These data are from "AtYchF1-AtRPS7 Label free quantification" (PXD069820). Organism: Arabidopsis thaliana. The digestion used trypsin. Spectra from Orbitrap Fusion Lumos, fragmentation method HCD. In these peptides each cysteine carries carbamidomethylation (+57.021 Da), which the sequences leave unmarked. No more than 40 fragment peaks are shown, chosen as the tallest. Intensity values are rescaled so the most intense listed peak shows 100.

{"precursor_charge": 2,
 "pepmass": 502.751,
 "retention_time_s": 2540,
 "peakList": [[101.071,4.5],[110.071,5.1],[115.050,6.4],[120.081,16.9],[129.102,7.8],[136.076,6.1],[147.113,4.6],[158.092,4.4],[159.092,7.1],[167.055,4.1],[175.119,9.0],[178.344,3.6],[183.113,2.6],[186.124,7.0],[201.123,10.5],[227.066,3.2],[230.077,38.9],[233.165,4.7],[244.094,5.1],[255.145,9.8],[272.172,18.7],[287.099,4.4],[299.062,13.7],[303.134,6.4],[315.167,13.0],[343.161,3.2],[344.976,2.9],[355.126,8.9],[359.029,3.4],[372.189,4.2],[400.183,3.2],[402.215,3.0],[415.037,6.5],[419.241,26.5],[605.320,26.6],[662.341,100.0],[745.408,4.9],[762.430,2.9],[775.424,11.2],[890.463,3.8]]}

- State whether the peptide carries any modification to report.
  No, there is none to report.

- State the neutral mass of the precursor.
  Using (m/z − 1.00728) × 2, the mass is 1003.487 Da.

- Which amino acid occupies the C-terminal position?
  Arginine, i.e. R.

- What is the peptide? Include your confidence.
  GGDLGWFPR [high, 99%]

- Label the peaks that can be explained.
  b2+ (115.050) | immonium F (120.081) | y1-NH3+ (158.092) | immonium W (159.092) | y1+ (175.119) | b3+ (230.077) | y2-NH3+ (255.145) | y2+ (272.172) | a4+ (315.167) | b4+ (343.161) | a5+ (372.189) | b5+ (400.183) | y3-NH3+ (402.215) | y3+ (419.241) | y4+ (605.320) | y5+ (662.341) | y6+ (775.424)

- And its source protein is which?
  Peptidyl-prolyl cis-trans isomerase (At1g26550, A0A178WE75), residues 95 to 103.